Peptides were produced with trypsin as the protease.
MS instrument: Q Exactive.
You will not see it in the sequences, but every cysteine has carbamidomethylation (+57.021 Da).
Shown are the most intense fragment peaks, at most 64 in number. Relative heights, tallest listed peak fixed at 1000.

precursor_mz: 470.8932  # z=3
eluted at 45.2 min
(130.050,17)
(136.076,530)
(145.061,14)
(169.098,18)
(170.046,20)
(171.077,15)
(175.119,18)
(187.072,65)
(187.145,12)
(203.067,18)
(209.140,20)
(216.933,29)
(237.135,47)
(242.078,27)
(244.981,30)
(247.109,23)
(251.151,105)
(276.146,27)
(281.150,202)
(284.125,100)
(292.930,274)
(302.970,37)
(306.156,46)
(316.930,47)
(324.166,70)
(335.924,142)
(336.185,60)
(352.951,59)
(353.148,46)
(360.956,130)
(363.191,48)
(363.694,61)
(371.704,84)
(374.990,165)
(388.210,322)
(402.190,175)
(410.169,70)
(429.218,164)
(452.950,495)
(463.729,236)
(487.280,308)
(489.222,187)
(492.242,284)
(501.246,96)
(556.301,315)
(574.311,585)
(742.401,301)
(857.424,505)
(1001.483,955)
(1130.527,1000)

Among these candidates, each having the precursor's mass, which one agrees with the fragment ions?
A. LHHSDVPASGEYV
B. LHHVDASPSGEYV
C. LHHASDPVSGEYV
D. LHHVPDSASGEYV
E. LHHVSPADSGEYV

Option E. b and y ions with a match: 8 for A, 9 for B, 8 for C, 9 for D and 13 for E.

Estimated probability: 99%
Annotated peaks: 281.150 = y2, 251.151 = b2, 388.210 = b3, 487.280 = b4, 574.311 = b5, 336.185 = b6^2, 742.401 = b7, 371.704 = b7^2, 857.424 = b8, 429.218 = b8^2, 1001.483 = b10, 501.246 = b10^2, 1130.527 = b11, 556.301 = b5-H2O, 463.729 = b9-H2O^2, 492.242 = b10-H2O^2, 145.061 = internal-SG, 169.098 = internal-PA, 187.072 = internal-AD, 203.067 = internal-DS, 209.140 = internal-HV-CO, 237.135 = internal-HV, 284.125 = internal-PAD, 306.156 = internal-HVS-H2O, 324.166 = internal-HVS, 136.076 = imm Y